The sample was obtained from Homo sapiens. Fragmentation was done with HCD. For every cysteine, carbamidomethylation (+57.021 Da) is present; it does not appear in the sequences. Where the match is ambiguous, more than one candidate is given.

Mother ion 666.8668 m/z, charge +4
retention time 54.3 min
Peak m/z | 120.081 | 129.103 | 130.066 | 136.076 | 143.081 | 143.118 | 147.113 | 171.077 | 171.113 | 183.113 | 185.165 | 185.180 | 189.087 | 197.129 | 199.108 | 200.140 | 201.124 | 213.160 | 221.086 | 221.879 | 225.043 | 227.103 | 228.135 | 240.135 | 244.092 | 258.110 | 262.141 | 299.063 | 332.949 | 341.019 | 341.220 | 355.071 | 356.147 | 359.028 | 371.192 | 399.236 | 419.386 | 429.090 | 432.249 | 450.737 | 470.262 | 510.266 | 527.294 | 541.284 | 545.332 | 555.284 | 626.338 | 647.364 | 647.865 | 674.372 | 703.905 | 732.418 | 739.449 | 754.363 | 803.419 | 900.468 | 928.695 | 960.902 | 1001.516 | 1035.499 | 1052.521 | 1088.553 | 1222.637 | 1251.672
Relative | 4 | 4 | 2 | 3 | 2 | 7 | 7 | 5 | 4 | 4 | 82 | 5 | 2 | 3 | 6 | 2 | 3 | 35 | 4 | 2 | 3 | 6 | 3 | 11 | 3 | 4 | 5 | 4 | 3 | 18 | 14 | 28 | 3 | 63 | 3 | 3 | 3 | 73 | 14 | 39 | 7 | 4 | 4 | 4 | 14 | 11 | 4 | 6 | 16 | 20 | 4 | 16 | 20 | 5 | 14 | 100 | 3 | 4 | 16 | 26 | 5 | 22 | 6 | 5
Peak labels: 147.113 (y1+ +K) | 262.141 (y2+ +D) | 432.249 (y4+ +GL) | 545.332 (y5+ +L) | 674.372 (y6+ +E) | 803.419 (y7+ +E) | 900.468 (y8+ +P) | 450.737 (y8++) | 1001.516 (y9+ +T) | 1088.553 (y10+ +S) | 213.160 (b2+ +VI) | 341.220 (b3+ +Q) | 470.262 (b4+ +E) | 739.449 (b6+ +LR) | 647.364 (b11++) | 703.905 (b12++ +L) | 732.418 (b13++ +G) | 129.103 (y1-H2O+) | 185.165 (a2+) | 143.118 (int. LG-CO) | 171.077 (int. ST-H2O) | 171.113 (int. LG) | 183.113 (int. IS-H2O) | 189.087 (int. ST) | 199.108 (int. PT) | 200.140 (int. LN-CO) | 201.124 (int. IS) | 227.103 (int. PE) | 228.135 (int. LN) | 244.092 (int. NE) | 258.110 (int. QE) | 356.147 (int. PEE) | 371.192 (int. IQE) | 399.236 (int. ELR) | 527.294 (int. QELR)
Proposed sequence: VIQELRPTLNELGISTPEELGLDK, probability 99%
Theoretical neutral mass: 2663.4382 Da | Explained intensity: 61% | Taxon: Homo sapiens | Order taken from the database: V1-I2, L5-R6, P7-E11, G21-L22